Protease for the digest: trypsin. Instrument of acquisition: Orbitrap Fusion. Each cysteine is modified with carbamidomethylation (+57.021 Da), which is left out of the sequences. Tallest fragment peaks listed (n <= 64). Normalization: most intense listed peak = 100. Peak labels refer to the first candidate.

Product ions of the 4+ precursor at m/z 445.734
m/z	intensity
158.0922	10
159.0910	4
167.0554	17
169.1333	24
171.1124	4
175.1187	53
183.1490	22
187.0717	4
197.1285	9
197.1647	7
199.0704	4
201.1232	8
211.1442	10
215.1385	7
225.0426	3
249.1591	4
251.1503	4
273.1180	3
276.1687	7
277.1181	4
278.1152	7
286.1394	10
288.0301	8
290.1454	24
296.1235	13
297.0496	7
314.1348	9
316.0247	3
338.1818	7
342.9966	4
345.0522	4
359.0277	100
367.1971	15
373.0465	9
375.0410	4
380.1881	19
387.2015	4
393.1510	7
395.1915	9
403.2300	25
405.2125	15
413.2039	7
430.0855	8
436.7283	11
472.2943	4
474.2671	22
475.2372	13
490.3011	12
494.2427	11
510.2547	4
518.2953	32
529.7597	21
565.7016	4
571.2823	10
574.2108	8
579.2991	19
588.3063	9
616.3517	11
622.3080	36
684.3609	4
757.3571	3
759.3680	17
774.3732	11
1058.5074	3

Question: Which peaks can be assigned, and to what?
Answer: 175.1187 (y1), 338.1818 (y2), 475.2372 (y3), 622.3080 (y4), 759.3680 (y5), 380.1881 (y5++), 436.7283 (y6++), 494.2427 (y7++), 1058.5074 (y8), 529.7597 (y8++), 579.2991 (y9++), 684.3609 (y11++), 314.1348 (b3), 413.2039 (b4), 510.2547 (b5), 158.0922 (y1-NH3), 199.0704 (b2-H2O), 296.1235 (b3-H2O), 395.1915 (b4-H2O), 286.1394 (a3)

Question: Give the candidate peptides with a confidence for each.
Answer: ESPVPIVADIHFHYR - confident

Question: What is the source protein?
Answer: 4-hydroxy-3-methylbut-2-en-1-yl diphosphate synthase (flavodoxin) (ispG, Q5LQ99, Ruegeria pomeroyi), residues 83 to 97.

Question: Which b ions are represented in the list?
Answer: b3, b4 and b5.

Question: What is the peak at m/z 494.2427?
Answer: mz=494.2427; ion=y7++; description=the last 7 residues (DIHFHYR), charge 2+